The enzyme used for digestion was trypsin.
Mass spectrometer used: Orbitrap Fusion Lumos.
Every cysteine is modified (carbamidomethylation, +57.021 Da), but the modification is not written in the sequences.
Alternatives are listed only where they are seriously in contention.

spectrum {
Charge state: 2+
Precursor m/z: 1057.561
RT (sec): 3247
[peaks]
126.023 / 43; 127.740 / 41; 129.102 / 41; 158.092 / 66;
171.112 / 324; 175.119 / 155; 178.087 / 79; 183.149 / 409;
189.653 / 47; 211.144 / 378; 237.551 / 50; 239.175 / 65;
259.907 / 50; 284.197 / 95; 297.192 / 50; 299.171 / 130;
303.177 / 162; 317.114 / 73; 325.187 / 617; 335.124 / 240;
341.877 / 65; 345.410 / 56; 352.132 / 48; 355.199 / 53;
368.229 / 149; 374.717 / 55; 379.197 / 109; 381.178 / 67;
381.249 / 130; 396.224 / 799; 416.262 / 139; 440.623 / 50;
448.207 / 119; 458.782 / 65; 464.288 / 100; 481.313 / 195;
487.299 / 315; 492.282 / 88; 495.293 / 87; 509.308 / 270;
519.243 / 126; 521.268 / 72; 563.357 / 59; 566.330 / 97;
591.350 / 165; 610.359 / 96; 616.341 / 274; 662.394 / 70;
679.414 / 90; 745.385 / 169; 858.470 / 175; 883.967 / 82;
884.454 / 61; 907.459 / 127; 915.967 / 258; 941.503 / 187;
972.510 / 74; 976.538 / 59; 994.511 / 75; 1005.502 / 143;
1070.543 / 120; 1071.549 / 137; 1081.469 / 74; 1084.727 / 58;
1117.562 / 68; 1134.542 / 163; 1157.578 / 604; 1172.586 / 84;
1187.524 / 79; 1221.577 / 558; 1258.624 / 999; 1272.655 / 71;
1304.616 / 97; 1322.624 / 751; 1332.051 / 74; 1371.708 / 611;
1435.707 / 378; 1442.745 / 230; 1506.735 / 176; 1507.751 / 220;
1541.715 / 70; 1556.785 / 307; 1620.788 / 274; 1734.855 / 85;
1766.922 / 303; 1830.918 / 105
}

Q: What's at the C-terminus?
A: Arginine [R].

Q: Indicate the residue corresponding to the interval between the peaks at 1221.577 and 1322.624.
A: Difference 101.047, in line with threonine (T) (residue mass 101.048).

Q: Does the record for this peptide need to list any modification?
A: Yes: oxidation on M12.

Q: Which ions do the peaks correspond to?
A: 175.119 y1 | 303.177 y2 | 416.262 y3 | 487.299 y4 | 616.341 y5 | 745.385 y6 | 858.470 y7 | 1005.502 y8 | 1134.542 y9 | 1221.577 y10 | 1322.624 y11 | 1435.707 y12 | 1506.735 y13 | 1620.788 y14 | 1830.918 y16 | 915.967 y16++ | 972.510 y17++ | 171.112 b2 | 284.197 b3 | 381.249 b4 | 679.414 b7 | 158.092 y1-NH3 | 941.503 y8-CH4SO | 1070.543 y9-CH4SO | 1157.578 y10-CH4SO | 1258.624 y11-CH4SO | 1304.616 y11-H2O | 1371.708 y12-CH4SO | 1442.745 y13-CH4SO | 1556.785 y14-CH4SO | 1766.922 y16-CH4SO | 883.967 y16-CH4SO++ | 907.459 y16-NH3++ | 591.350 b6-NH3 | 299.171 internal-LNA | 325.187 internal-PLN | 396.224 internal-PLNA | 509.308 internal-PLNAL | 610.359 internal-PLNALT | 1071.549 y9-CH4SO iso1 | 1507.751 y13 iso1

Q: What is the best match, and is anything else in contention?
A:
1. VALPLNALTSEM(ox)LEEALQR (confidence 99%)

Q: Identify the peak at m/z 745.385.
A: m/z 745.385 is assigned as y6, that is, the last 6 residues (EEALQR), charge 1+.